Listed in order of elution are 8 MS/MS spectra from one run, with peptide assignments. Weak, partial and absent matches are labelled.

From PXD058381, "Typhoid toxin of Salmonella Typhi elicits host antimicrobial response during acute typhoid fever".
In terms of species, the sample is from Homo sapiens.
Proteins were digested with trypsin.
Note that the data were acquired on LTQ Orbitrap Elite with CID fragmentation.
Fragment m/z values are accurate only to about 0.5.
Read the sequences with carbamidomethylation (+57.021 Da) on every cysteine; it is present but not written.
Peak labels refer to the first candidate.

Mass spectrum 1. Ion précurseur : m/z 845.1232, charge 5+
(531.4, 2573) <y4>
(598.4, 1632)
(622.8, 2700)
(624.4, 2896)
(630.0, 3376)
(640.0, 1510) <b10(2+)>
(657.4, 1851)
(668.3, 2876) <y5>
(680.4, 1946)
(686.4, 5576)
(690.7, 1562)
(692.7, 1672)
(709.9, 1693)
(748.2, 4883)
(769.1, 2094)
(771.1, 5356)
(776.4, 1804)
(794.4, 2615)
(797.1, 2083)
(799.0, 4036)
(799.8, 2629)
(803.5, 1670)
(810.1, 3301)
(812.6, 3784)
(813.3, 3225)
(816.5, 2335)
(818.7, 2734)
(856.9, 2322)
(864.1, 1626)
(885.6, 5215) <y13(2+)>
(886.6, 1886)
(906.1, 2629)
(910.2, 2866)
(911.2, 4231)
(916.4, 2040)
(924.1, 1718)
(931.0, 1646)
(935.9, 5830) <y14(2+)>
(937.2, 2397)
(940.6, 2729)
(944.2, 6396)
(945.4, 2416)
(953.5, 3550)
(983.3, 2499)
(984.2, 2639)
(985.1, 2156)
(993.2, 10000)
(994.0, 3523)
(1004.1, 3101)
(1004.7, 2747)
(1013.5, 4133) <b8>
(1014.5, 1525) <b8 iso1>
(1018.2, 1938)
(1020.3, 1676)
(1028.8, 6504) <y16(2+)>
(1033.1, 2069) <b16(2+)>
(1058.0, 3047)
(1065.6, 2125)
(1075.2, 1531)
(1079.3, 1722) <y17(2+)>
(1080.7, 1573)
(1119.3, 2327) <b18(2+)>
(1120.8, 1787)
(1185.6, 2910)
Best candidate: TLDHDRCDQHTDCYSCTANTNDCHWCNDHCVPR via the M+1 peak
Conf.: doubtful
Could also be: TLDHDRCDQHTDCYSCTAN[Deamidated]TNDCHWCNDHCVPR - doubtful; TLDHDRCDQHTDCYSCTANTNDCHWCN[Deamidated]DHCVPR - doubtful; TLDHDRCDQ[Deamidated]HTDCYSCTANTNDCHWCNDHCVPR - doubtful

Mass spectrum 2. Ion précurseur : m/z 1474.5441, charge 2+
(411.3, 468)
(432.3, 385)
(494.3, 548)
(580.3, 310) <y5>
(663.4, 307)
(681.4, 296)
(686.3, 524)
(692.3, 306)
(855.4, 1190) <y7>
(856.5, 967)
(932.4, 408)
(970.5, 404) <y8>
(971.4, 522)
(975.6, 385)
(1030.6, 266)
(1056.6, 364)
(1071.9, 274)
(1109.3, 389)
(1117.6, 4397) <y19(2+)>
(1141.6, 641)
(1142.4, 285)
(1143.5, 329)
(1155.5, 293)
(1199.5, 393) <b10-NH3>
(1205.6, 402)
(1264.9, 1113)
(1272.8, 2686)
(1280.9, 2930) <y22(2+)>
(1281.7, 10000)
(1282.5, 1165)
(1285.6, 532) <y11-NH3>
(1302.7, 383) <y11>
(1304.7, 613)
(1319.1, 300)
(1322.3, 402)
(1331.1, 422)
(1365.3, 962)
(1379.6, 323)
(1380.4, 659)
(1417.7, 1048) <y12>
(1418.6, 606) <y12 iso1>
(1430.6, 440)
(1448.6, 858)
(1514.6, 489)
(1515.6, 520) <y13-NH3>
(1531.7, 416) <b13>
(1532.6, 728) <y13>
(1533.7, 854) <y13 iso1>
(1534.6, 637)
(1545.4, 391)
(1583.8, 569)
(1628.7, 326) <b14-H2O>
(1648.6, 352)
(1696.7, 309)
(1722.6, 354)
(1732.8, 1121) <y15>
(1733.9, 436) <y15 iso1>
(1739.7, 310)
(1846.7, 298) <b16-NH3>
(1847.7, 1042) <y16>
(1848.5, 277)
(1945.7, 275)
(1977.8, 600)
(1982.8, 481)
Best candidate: QCVPTEPCEDAEDDCGN[Deamidated]DFQCSTGR
Conf.: doubtful
Could also be: QCVPTEPCEDAEDDCGNDFQ[Deamidated]CSTGR - doubtful

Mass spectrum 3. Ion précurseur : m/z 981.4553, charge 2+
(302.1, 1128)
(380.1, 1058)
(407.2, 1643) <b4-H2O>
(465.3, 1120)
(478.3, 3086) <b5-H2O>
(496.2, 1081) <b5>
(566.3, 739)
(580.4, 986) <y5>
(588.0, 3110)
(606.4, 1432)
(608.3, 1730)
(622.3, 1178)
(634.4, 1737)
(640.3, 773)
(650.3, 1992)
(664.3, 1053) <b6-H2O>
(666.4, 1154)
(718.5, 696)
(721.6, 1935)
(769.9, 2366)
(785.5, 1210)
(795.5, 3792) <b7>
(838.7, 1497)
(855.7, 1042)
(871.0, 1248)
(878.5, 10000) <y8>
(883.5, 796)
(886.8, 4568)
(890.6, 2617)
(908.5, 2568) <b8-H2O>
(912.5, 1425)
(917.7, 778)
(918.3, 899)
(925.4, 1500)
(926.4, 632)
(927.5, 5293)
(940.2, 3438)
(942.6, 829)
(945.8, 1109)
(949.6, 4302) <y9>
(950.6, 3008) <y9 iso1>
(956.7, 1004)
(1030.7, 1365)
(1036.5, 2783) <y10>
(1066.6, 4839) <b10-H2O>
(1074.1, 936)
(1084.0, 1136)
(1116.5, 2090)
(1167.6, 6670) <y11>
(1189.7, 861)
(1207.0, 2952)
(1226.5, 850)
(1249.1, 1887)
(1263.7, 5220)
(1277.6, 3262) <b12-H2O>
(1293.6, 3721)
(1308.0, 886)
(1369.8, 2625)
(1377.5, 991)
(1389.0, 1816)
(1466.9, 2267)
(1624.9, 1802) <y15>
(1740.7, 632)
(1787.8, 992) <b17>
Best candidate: [Formyl]-HTASAWLMSAPNSGPHNR
Conf.: tentative
Could also be: HT[Formyl]ASAWLMSAPNSGPHNR - doubtful; HTAS[Formyl]AWLMSAPNSGPHNR - doubtful

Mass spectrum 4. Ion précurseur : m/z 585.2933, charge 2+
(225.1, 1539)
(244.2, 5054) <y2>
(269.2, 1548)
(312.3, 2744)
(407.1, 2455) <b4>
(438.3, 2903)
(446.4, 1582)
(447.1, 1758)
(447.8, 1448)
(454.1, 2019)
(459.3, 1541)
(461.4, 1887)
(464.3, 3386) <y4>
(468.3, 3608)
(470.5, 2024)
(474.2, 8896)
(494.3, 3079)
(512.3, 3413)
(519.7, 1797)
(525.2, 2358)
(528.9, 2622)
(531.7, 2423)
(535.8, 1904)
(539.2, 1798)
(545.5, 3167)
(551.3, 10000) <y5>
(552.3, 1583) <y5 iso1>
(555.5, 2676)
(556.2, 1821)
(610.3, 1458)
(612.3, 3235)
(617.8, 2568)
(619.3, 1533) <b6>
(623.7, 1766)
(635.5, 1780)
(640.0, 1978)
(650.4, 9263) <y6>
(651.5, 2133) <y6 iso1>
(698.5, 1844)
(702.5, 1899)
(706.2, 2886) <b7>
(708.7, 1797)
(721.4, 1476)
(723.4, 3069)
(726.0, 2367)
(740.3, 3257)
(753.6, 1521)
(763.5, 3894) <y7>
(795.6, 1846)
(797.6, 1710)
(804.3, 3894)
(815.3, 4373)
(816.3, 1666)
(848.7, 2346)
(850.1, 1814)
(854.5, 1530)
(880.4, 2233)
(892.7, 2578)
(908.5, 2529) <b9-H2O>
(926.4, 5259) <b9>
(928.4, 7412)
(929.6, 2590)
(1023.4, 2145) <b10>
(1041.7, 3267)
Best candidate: [Formyl]-GGYTLVSGYPK
Conf.: tentative
Could also be: GGYT[Formyl]LVSGYPK - doubtful
Taxon: Homo sapiens

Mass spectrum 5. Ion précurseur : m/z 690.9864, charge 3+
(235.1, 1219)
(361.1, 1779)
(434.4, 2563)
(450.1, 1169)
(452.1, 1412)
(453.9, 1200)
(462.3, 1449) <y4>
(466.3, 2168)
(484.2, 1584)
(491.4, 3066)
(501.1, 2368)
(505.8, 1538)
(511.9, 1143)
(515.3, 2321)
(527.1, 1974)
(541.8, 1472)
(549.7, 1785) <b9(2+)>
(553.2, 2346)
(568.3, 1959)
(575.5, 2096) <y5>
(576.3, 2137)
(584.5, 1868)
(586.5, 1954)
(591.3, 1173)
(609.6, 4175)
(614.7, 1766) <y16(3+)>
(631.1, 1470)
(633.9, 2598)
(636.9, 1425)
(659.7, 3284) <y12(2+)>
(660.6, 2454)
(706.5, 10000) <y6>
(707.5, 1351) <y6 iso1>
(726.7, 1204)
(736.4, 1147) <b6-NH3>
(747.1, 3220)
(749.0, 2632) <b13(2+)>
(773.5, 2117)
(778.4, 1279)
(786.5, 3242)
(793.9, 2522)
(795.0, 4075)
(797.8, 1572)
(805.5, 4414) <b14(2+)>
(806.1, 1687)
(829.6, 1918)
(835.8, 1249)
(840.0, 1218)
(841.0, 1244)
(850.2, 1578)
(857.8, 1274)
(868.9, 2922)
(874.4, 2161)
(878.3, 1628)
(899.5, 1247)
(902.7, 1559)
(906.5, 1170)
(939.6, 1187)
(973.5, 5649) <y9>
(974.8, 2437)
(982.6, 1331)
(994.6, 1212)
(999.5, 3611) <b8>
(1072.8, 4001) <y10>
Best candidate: DDKHEQDMVN[Ammonia-loss]GIMLSVEK
Conf.: doubtful

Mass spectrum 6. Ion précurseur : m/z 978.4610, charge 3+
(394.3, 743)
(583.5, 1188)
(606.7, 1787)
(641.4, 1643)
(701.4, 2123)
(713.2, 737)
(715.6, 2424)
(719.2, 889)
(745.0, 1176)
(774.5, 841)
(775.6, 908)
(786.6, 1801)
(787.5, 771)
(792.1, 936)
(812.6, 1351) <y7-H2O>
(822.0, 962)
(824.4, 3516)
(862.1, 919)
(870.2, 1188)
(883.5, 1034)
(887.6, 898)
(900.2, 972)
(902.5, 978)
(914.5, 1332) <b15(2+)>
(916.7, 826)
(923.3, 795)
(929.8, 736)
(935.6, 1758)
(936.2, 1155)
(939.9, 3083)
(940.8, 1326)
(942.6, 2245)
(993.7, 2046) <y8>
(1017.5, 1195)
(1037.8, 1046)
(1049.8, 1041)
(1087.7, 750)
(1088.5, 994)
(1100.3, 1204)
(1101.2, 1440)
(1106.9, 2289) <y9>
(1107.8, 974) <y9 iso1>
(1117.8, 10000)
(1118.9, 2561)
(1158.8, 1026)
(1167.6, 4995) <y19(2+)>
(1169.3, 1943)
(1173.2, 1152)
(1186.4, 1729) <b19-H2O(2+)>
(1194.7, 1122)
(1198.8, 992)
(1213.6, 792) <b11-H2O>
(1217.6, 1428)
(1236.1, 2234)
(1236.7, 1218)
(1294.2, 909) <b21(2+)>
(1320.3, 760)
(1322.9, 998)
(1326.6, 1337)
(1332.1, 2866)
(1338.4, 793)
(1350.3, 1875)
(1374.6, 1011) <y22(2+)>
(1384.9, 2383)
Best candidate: EGYLHVCSN[Deamidated]GLCCYLLYERPTLSK
Conf.: fairly confident
Share of listed intensity explained: 17%
Taxon: Homo sapiens

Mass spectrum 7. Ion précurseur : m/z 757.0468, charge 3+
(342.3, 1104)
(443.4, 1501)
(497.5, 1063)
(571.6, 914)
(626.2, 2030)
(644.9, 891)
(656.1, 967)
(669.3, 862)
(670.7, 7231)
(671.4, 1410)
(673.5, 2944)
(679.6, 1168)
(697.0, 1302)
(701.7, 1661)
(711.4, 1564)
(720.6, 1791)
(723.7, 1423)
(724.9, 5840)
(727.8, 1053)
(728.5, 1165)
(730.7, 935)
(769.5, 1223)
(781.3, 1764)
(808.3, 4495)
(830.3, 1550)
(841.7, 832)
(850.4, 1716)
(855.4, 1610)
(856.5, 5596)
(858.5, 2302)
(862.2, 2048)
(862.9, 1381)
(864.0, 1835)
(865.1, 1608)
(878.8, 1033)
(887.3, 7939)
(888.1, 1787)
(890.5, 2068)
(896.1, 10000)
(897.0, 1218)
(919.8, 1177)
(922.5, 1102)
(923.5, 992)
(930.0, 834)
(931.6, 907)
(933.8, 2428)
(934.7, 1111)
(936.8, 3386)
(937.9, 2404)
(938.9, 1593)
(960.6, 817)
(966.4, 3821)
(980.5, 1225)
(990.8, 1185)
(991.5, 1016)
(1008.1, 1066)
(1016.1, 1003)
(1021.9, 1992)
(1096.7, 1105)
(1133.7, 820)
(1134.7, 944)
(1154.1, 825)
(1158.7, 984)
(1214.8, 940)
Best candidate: unidentified

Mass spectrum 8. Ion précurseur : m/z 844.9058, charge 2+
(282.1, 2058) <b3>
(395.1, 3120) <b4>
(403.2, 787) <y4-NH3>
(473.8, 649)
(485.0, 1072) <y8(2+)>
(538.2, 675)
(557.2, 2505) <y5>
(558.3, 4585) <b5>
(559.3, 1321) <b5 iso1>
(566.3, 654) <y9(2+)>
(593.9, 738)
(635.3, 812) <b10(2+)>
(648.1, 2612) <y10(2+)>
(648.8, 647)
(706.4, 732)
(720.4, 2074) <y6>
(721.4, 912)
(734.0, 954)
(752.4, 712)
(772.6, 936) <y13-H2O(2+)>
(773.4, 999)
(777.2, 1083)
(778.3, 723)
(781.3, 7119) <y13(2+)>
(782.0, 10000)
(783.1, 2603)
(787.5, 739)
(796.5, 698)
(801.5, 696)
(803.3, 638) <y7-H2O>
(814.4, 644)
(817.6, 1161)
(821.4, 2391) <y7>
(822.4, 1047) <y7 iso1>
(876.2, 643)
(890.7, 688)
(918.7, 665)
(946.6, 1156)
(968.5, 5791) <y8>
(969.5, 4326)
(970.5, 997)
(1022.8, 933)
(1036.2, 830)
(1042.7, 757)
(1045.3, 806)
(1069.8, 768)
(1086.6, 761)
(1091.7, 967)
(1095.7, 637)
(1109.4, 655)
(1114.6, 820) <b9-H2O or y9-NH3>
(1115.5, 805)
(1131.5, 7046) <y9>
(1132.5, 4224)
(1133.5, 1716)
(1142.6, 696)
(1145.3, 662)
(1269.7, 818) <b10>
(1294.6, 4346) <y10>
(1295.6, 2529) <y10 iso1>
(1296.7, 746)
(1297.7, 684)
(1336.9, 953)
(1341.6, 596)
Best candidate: [Formyl]-VPGLYYFTYHASSR
Conf.: fairly confident
Share of listed intensity explained: 51%
Taxon: Homo sapiens